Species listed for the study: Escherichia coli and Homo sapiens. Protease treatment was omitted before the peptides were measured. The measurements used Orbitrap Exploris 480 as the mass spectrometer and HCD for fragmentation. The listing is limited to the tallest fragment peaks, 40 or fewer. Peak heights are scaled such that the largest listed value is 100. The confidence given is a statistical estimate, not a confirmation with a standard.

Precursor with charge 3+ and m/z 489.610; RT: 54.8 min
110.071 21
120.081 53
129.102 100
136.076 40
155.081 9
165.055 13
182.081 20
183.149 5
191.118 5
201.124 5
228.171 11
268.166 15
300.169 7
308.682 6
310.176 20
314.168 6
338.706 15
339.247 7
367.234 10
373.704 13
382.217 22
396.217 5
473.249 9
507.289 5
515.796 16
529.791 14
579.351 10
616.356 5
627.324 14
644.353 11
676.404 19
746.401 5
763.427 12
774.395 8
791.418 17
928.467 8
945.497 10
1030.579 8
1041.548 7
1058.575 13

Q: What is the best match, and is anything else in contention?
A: KDRPFFPGLVKY, probability 99%

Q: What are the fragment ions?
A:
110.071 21 unassigned
120.081 53 imm(F)
129.102 100 unassigned
136.076 40 imm(Y)
155.081 9 int(PG)
165.055 13 unassigned
182.081 20 y1
183.149 5 unassigned
191.118 5 unassigned
201.124 5 unassigned
228.171 11 int(VK)
268.166 15 int(PGL)
300.169 7 unassigned
308.682 6 unassigned
310.176 20 y2
314.168 6 b5-NH3^2
338.706 15 y6^2
339.247 7 unassigned
367.234 10 int(PGLV)
373.704 13 unassigned
382.217 22 b3-H2O
396.217 5 b6^2
473.249 9 b8^2
507.289 5 unassigned
515.796 16 unassigned
529.791 14 b9^2
579.351 10 y5
616.356 5 a5
627.324 14 b5-NH3
644.353 11 b5
676.404 19 y6
746.401 5 unassigned
763.427 12 a6
774.395 8 b6-NH3
791.418 17 b6
928.467 8 b8-NH3
945.497 10 b8
1030.579 8 a9
1041.548 7 b9-NH3
1058.575 13 b9

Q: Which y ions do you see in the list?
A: y1, y2, y5 and y6.